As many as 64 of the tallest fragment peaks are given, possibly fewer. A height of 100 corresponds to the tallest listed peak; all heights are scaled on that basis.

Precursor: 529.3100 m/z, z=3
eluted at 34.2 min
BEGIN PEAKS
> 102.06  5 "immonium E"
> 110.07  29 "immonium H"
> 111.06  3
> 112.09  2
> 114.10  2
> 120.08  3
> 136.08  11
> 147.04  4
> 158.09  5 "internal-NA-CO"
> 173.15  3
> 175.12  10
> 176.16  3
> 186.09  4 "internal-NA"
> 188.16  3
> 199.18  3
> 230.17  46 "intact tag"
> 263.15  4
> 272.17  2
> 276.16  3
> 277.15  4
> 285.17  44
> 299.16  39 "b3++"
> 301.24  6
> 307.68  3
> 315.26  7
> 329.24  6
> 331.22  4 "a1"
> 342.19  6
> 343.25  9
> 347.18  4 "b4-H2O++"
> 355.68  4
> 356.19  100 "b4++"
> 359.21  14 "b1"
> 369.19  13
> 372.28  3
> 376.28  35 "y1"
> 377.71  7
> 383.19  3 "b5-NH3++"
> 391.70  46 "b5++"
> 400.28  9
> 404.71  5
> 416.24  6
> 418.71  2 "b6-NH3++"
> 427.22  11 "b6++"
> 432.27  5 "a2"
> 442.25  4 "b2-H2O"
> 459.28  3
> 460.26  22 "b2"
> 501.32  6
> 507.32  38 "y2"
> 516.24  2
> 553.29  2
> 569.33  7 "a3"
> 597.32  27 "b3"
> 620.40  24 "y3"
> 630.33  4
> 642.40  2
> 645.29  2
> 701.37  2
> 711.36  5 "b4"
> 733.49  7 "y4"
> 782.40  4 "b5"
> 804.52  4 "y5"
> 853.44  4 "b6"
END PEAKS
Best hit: (tmt)-ETHNAAIIMK(tmt) - confident, 99%
PTMs: a TMT 6/10/11-plex tag on the N-terminus and a TMT 6/10/11-plex tag on K10; Formula: C64[13C]8H122N16[15N]2O19S; Calculated mass: 1584.9063 Da; Intensity explained: 70%; Backbone bonds with an ion: 9 of 9; Source protein: Glia maturation factor beta (Gmfb, Q9CQI3); Taxon: Mus musculus; Observed mass: 1584.908 Da; Residues whose order the peaks leave open: none

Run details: organism=Mus musculus. Digestion was done with trypsin. The mass spectrometer used for acquisition was Q Exactive HF.